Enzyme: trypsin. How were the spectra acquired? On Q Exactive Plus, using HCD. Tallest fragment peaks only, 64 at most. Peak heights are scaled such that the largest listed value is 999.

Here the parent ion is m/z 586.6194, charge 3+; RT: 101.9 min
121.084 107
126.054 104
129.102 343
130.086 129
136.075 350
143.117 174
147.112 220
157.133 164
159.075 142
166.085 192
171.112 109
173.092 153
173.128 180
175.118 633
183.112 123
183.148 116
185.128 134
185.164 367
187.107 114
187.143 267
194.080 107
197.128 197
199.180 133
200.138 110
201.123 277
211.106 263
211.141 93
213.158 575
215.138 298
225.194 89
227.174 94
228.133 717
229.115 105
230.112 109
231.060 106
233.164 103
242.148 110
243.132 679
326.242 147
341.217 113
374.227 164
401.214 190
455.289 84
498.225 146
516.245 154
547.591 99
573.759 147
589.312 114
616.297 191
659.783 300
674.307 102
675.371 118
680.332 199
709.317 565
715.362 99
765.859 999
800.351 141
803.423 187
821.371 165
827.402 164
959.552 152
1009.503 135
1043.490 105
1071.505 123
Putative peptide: VQIVGDDFFVTNPER and a sodium ion in place of a proton (+21.982 Da), position not fixed by the fragments
Probability: 90%
Precursor neutral mass: 1756.836 Da
Assigned peaks:
175.118 y1
200.138 a2
211.106 b2-NH3
228.133 b2
341.217 b3
401.214 y3
498.225 y4-NH3
573.759 y9++
616.297 y5
659.783 y11++
709.317 y12++
715.362 y6
765.859 y13++
821.371 y14-NH3++
1009.503 y8